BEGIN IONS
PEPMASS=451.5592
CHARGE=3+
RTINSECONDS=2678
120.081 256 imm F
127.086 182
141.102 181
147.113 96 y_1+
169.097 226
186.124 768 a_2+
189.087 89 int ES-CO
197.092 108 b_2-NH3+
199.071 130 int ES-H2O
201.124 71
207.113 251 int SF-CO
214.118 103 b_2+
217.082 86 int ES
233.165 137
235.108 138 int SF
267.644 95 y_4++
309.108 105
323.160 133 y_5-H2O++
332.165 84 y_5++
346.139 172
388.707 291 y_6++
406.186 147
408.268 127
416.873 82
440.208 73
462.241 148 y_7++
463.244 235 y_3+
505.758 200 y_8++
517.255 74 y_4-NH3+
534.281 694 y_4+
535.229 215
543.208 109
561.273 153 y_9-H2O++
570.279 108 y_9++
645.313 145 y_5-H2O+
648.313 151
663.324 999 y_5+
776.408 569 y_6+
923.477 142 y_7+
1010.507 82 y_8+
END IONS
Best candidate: NVESFLEAC[+57.0215]RK (0.99)
PTMs: carbamidomethylation on C9
Chemical formula: C57H93N17O19S
Monoisotopic mass: 1351.6554 Da
Share of listed intensity explained: 76%
Source protein: Leucine-rich repeat and calponin homology domain-containing protein 4 (LRCH4, O75427)
Residues: 603-613
Organism: Homo sapiens
Residues whose order the peaks leave open: N1-V2, C9-R10

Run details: In terms of species, the sample is from Homo sapiens. Conditions of this sample: clinical group: histologically normal; time: adult; material: CD4+ T cells; extract: basic reversed-phase peptide fractionation; method: basic reversed-phase fractionation, LTQ Orbitrap Elite; fraction: 06. Digestion of the proteins employed trypsin. Fragmentation technique: HCD.